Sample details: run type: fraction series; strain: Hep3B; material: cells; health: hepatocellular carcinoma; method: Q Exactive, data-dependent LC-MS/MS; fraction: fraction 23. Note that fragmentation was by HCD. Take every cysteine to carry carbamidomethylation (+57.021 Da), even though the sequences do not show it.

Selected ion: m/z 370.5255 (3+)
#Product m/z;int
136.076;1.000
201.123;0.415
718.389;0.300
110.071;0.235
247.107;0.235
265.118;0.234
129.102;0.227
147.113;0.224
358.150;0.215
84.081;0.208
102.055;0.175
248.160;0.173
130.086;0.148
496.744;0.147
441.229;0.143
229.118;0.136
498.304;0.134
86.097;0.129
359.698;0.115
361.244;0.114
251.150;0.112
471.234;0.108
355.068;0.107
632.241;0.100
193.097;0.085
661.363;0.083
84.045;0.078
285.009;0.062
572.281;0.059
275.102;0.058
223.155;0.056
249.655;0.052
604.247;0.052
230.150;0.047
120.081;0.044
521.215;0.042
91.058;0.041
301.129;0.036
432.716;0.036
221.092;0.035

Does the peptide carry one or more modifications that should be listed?
No.

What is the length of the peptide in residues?
Residue count: 9.

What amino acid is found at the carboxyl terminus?
K, that is, lysine.

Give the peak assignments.
147.113 is y1, 248.160 is y2, 361.244 is y3, 498.304 is y4, 249.655 is y4++, 661.363 is y5, 718.389 is y6, 359.698 is y6++, 441.229 is y7++, 229.118 is b2, 129.102 is y1-H2O, 130.086 is y1-NH3, 230.150 is y2-H2O, 432.716 is y7-NH3++, 496.744 is y8-H2O++, 201.123 is a2, 193.097 is YG-CO internal, 221.092 is YG internal, 223.155 is HI-CO internal, 251.150 is HI internal, 301.129 is YH internal, 358.150 is GYH internal, 471.234 is GYHI internal, 521.215 is YGYH internal, 84.045 is E-H2O immonium, 84.081 is K-NH3 immonium, 86.097 is L/I immonium, 102.055 is E immonium, 110.071 is H immonium, 136.076 is Y immonium

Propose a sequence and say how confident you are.
VEYGYHITK
Confidence: 0.99

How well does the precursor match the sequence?
Error -0.6 ppm vs. calculated m/z 370.5257.

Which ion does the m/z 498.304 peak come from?
m/z 498.304 is labelled y4, which refers to the last 4 residues (HITK), charge 1+.